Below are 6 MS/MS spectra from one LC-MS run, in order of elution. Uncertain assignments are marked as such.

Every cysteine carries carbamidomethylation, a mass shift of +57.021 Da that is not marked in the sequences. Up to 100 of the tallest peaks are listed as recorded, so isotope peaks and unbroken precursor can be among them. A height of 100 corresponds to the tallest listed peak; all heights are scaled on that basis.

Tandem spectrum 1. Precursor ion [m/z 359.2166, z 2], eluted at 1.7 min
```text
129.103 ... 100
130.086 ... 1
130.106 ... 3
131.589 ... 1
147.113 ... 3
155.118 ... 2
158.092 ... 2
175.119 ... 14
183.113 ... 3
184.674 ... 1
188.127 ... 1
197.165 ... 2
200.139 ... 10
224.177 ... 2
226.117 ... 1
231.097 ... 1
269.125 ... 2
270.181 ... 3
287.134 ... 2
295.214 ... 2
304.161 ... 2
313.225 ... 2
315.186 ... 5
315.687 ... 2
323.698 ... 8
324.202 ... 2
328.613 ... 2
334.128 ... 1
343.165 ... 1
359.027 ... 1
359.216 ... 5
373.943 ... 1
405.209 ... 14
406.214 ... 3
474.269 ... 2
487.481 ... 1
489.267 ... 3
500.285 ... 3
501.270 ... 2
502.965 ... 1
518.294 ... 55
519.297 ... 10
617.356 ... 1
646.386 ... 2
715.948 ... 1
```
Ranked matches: no confident match

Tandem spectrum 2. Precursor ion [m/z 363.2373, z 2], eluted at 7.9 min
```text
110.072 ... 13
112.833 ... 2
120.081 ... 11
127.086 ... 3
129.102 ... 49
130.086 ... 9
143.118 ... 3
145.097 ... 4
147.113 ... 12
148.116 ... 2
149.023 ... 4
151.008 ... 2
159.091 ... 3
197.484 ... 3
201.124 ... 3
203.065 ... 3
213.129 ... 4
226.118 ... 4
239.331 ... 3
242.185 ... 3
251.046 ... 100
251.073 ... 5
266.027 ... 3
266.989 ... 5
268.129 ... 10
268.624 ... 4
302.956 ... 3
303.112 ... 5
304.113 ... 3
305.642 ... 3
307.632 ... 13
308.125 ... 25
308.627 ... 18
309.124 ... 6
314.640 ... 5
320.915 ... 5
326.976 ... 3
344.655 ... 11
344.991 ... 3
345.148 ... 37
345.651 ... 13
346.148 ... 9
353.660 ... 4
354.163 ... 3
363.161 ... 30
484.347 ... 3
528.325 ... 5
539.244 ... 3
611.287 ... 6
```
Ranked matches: unidentified

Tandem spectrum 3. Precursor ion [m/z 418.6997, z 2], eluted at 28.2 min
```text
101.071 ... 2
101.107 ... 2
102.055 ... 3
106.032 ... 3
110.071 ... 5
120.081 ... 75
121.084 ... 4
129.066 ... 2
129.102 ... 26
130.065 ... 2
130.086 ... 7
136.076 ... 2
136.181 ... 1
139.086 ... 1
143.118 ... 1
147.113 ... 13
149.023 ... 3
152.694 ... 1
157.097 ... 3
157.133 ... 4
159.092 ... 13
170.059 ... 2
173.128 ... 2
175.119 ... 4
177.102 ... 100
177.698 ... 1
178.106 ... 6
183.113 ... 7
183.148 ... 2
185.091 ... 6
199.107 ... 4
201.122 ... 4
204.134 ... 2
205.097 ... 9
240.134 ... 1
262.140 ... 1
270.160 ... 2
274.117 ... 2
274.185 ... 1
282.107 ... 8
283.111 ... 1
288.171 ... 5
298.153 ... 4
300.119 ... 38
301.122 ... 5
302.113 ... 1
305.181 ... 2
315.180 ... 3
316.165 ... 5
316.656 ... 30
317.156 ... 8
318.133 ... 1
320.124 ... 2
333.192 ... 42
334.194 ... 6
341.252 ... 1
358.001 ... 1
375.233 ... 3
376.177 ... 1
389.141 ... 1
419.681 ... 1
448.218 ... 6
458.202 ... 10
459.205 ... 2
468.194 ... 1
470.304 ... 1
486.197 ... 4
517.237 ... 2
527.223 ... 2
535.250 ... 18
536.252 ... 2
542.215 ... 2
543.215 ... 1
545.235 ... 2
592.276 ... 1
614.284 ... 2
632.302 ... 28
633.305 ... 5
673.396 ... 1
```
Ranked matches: not identified

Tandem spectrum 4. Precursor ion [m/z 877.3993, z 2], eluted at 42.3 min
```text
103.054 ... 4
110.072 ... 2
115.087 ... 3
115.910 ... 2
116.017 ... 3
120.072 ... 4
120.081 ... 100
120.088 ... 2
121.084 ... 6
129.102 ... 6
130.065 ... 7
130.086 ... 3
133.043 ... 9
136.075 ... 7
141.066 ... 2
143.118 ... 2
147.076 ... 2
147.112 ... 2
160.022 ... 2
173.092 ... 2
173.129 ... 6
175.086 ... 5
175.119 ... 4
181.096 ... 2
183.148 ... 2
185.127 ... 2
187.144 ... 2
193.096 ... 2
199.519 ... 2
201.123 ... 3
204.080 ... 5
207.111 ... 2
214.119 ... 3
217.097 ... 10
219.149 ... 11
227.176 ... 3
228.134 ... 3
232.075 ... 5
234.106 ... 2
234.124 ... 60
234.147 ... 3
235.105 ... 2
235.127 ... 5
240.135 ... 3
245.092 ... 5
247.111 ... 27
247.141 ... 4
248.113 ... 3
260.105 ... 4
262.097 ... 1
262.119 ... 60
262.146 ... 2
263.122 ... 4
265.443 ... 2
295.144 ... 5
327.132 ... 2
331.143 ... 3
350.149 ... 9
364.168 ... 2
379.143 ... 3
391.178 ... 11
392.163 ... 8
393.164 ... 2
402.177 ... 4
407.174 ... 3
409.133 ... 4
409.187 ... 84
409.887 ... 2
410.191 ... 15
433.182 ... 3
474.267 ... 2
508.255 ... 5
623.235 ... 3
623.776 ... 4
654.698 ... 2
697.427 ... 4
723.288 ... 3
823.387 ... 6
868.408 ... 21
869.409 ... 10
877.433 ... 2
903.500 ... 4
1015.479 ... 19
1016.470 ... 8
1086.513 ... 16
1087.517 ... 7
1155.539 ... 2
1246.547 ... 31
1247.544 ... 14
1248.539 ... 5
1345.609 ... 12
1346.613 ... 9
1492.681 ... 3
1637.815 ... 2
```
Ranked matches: unknown

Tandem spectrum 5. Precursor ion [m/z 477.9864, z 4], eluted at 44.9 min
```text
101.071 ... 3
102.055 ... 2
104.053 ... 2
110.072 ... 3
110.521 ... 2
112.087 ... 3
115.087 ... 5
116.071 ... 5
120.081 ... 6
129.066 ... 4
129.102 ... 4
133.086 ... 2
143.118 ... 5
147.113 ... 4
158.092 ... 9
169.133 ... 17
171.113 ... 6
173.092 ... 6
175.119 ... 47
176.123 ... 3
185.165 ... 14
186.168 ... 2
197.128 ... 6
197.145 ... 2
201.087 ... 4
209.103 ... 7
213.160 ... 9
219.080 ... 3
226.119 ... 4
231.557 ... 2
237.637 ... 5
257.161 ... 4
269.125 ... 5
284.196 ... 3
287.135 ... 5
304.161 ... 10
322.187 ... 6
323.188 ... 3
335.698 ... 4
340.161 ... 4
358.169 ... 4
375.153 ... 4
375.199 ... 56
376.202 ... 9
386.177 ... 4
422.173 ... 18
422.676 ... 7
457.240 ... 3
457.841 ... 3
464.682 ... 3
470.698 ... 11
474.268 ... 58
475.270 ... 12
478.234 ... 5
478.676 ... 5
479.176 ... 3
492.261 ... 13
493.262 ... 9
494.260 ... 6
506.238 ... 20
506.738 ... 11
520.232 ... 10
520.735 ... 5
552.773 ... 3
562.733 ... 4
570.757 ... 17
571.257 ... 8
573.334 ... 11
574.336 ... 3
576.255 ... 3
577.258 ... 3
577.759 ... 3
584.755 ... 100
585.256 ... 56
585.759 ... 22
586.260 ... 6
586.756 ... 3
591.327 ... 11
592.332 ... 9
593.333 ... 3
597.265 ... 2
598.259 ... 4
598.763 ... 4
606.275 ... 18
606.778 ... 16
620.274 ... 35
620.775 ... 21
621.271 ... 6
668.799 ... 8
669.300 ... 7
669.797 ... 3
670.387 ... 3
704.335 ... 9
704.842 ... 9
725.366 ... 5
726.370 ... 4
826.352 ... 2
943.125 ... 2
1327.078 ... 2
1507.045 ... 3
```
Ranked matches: no reliable match

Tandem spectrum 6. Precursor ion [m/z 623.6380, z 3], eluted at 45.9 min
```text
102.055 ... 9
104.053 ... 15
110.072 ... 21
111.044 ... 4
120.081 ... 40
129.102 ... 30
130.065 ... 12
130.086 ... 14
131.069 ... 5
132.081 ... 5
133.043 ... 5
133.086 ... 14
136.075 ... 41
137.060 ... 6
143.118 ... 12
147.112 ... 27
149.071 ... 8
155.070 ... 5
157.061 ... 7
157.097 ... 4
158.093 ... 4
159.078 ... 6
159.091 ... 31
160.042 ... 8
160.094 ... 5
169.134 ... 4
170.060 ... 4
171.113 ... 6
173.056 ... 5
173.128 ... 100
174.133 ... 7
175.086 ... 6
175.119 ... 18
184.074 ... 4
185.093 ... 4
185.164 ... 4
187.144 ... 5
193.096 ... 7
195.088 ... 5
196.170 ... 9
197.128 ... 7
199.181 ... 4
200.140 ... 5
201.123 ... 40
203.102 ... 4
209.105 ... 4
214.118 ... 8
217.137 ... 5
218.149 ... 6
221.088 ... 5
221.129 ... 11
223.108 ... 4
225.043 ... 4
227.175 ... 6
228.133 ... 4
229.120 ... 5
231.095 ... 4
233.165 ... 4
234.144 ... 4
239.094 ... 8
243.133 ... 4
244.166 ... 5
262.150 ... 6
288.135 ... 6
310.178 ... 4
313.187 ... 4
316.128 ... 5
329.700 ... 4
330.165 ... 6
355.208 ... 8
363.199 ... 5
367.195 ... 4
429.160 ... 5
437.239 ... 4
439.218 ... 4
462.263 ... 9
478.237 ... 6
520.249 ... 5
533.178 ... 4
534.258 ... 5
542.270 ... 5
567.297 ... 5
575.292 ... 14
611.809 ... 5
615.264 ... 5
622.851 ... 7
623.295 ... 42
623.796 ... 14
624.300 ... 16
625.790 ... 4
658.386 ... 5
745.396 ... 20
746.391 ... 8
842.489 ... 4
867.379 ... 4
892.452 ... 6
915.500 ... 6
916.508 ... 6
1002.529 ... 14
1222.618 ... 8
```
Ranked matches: unassigned

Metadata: Taxonomy: Salmo salar. Naive Atlantic salmon were challenged with the amoeba Paramoeba perurans, the cause of amoebic gill disease, and gill and serum were sampled from unchallenged controls and at 2, 3, 4, 7, 9, 11 and 14 days post-inoculation (four fish per timepoint). Label-free proteomics compared each timepoint with naive controls to characterise the early host immune response. This deposit holds serum runs only. Conditions of this sample: material: blood serum. Proteins were proteolysed with trypsin. Spectra were recorded on Q Exactive using HCD fragmentation.